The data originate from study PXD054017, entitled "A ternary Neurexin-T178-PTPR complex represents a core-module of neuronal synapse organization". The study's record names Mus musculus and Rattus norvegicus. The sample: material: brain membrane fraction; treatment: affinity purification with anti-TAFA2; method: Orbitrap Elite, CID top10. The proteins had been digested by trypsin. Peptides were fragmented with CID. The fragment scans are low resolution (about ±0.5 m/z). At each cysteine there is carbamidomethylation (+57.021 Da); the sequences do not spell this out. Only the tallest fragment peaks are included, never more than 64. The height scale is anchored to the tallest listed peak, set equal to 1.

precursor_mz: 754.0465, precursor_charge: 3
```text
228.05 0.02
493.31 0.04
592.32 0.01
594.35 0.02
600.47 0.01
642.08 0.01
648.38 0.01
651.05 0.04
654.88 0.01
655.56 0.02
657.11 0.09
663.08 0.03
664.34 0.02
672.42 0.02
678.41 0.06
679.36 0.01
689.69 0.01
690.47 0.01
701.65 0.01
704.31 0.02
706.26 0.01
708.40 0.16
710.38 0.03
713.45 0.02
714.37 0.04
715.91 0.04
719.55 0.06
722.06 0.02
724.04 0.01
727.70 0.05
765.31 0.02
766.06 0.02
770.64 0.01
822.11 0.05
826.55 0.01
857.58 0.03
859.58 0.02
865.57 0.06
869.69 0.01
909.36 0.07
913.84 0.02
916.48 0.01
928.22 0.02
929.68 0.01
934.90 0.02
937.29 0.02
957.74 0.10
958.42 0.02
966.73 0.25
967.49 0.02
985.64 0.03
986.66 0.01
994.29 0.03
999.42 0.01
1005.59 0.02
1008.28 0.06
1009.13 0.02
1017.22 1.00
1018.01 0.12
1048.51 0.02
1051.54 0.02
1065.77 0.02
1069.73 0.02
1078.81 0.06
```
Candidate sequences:
1) NLTS[Formyl]SSLNDISDKPEKDQLK: tentative
2) NLTSS[Formyl]SLNDISDKPEKDQLK: speculative
The fragments leave the site open.
Neutral mass: 2259.118 Da
Peak labels (first sequence): 493.31 y8^2 | 651.05 y11^2 | 708.40 y12^2 | 713.45 b7-H2O | 714.37 b7-NH3 | 765.31 y13^2 | 822.11 y14^2 | 857.58 y7 | 865.57 y15^2 | 957.74 y17-H2O^2 | 966.73 y17^2 | 985.64 y8 | 986.66 y8 13C | 1017.22 y18^2 | 1048.51 b19-H2O^2